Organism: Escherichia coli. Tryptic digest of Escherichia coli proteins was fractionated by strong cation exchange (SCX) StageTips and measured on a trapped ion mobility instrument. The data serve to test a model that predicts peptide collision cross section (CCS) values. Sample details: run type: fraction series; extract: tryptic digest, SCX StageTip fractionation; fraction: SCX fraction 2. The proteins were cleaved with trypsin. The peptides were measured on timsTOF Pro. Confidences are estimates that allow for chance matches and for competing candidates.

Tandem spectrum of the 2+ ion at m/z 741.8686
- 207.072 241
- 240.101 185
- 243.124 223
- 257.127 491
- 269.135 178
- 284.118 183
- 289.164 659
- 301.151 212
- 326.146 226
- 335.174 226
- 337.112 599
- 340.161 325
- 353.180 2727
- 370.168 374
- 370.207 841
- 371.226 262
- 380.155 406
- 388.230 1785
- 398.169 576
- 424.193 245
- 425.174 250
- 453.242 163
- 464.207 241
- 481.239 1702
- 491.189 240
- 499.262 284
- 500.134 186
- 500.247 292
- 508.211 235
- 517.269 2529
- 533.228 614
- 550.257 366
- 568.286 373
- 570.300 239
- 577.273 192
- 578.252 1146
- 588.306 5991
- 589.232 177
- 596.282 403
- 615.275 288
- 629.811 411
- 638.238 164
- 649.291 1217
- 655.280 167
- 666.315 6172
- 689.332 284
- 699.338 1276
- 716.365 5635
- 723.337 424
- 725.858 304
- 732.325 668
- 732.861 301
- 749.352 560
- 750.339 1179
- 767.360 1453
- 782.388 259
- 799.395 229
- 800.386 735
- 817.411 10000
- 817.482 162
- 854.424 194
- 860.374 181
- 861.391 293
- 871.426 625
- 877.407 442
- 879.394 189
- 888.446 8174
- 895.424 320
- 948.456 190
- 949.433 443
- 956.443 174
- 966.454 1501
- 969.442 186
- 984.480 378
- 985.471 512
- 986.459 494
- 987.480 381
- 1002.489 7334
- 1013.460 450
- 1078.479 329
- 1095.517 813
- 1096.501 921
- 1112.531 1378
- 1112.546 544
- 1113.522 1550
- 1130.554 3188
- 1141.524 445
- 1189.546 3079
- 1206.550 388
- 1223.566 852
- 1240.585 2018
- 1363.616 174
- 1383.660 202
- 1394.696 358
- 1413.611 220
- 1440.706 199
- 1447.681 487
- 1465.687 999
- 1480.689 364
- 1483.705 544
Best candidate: (-17.03)-QLQQNATQAEVNR
Probability correct: 0.99
PTMs: cyclisation to pyroglutamate on the N-terminus; Chemical formula: C60H99N21O23; Theoretical neutral mass: 1481.7223 Da; Explained intensity: 77%; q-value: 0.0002; Organism: Escherichia coli; Precursor neutral mass: 1481.723 Da; Order taken from the database: Q1-L2, N12-R13
Interpreted peaks: 289.164 = y2, 301.151 = int ATQ, 335.174 = b3-H2O, 353.180 = b3, 370.207 = int LQQ, 388.230 = y3, 453.242 = a4, 464.207 = b4-NH3, 481.239 = b4, 499.262 = y4-H2O, 500.247 = y4-NH3, 517.269 = y4, 570.300 = y5-H2O, 577.273 = b5-H2O, 578.252 = b5-NH3, 588.306 = y5, 629.811 = y11++, 649.291 = b6-NH3, 666.315 = b6, 699.338 = y6-NH3, 716.365 = y6, 732.861 = precursor-H2O++, 749.352 = b7-H2O, 750.339 = b7-NH3, 767.360 = b7, 799.395 = y7-H2O, 800.386 = y7-NH3, 817.411 = y7, 871.426 = y8-NH3, 877.407 = b8-H2O, 888.446 = y8, 895.424 = b8, 948.456 = b9-H2O, 949.433 = b9-NH3, 966.454 = b9, 984.480 = y9-H2O, 985.471 = y9-NH3, 1002.489 = y9, 1078.479 = b10-NH3, 1095.517 = b10, 1112.546 = y10-H2O, 1113.522 = y10-NH3, 1130.554 = y10, 1240.585 = y11-H2O